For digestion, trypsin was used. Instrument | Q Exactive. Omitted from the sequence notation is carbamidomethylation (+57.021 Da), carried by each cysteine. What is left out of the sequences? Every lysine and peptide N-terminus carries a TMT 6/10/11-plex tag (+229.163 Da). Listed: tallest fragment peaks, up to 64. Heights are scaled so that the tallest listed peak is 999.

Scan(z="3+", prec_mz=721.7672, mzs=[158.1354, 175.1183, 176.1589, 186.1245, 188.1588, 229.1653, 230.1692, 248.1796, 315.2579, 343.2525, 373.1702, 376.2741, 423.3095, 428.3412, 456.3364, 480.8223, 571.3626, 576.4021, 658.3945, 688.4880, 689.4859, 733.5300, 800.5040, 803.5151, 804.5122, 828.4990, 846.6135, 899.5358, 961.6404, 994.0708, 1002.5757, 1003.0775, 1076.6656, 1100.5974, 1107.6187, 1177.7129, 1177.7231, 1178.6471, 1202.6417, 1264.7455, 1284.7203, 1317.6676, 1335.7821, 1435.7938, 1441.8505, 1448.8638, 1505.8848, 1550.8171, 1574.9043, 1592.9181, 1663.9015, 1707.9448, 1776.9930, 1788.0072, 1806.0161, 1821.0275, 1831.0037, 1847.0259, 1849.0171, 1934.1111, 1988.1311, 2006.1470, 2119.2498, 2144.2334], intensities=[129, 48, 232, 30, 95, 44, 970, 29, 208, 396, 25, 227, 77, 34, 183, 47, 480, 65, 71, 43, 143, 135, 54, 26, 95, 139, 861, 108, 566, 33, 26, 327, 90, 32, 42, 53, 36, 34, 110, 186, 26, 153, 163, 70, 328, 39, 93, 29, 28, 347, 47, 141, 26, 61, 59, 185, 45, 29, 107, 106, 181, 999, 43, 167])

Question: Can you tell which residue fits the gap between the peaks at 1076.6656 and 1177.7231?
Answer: The two peaks differ by 101.0575; this matches threonine (T), residue mass 101.0477.

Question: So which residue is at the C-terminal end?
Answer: Residue: lysine (K).

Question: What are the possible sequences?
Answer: LLDSGLASTDDIKK
Conf.: very strong, 99%

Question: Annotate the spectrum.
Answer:
- cleaved tag, 230.1692
- a1, 315.2579
- b1, 343.2525
- int. LDSG, 373.1702
- y1, 376.2741
- a2, 428.3412
- b2, 456.3364
- b3, 571.3626
- b4, 658.3945
- y2, 733.5300
- a6, 800.5040
- b6, 828.4990
- y3, 846.6135
- b7, 899.5358
- y4, 961.6404
- y5, 1076.6656
- y6, 1177.7231
- b10, 1202.6417
- y7, 1264.7455
- b11, 1317.6676
- y8, 1335.7821
- y9, 1448.8638
- y10, 1505.8848
- y11-H2O, 1574.9043
- y11, 1592.9181
- y12, 1707.9448
- b13, 1788.0072
- y13, 1821.0275

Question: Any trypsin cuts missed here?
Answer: 1 found, after K13.

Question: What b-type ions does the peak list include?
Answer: b1, b2, b3, b4, b6, b7, b10, b11 and b13.

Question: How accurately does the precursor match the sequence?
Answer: The computed m/z is 721.7662; the error is therefore +1.4 ppm.